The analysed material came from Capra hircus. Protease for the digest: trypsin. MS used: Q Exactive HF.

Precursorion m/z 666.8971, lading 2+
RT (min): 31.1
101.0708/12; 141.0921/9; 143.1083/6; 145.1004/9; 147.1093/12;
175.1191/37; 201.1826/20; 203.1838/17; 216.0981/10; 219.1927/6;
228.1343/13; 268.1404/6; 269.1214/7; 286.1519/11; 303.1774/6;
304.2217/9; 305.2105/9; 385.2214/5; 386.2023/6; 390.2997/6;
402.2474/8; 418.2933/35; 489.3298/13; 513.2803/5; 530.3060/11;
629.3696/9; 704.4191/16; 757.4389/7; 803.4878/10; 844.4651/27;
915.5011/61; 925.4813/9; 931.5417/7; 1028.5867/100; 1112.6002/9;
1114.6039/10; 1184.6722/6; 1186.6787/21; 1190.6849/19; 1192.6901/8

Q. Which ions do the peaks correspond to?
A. [(101.0708, "imm Q"), (175.1191, "y1"), (216.0981, "int(SQ)"), (228.1343, "int(QV)"), (286.1519, "y2-17"), (303.1774, "y2"), (305.2105, "cleaved tag"), (385.2214, "y3-17"), (386.2023, "int(ASQV)"), (390.2997, "a1"), (402.2474, "y3"), (418.2933, "b1"), (489.3298, "b2"), (513.2803, "y4-17"), (530.3060, "y4"), (629.3696, "y5"), (704.4191, "b4"), (757.4389, "y6"), (803.4878, "b5"), (844.4651, "y7"), (915.5011, "y8"), (931.5417, "b6")]

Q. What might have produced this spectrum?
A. (itraq8)-LASQVQVQR
Probability: 99%

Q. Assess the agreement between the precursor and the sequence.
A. Calculation gives m/z 666.8987, hence an error of -2.4 ppm.

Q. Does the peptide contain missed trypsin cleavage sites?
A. The peptide contains none.

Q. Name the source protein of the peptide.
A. Exosome complex component 10 (EXOSC10, A0A8C2RY39), residues 727 to 735.